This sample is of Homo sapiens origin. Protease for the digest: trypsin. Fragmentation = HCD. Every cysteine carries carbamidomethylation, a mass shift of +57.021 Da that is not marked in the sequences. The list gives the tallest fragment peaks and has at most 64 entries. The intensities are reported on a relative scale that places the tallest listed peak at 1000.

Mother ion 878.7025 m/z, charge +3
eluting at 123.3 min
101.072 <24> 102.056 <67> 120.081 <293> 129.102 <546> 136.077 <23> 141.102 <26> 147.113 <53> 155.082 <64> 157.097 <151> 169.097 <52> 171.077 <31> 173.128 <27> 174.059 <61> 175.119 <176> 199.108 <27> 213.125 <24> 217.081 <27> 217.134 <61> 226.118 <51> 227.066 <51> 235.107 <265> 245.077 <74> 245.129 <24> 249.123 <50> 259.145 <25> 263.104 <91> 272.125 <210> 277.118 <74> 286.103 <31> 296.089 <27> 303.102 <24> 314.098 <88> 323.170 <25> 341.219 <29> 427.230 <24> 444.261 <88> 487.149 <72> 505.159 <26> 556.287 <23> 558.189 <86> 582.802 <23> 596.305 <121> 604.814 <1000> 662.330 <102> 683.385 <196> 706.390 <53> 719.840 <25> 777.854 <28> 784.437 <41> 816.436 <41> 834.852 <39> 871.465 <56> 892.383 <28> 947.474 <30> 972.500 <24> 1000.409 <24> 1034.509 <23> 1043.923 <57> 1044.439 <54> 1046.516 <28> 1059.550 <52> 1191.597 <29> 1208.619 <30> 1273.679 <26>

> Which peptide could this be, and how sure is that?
{"GVDFESSEDDDDDPFMNTSSLRR": "99%"}

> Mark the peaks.
y10^2 at 604.814, a2 at 129.102, imm. F at 120.081, int. DF-CO at 235.107, b3 at 272.125, y1 at 175.119, b2 at 157.097, y10-NH3^2 at 596.305, y11^2 at 662.330, int. DF at 263.104, int. FE at 277.118, int. ED at 245.077, imm. E at 102.056, int. PF-CO at 217.134, int. ED-H2O at 227.066, int. FE-CO at 249.123, y7-NH3 at 816.436, y8-NH3 at 947.474, y10 at 1208.619, y10-NH3 at 1191.597, y15^2 at 892.383, int. ES at 217.081, y12^2 at 719.840, int. PF at 245.129, y17^2 at 1000.409, y9^2 at 556.287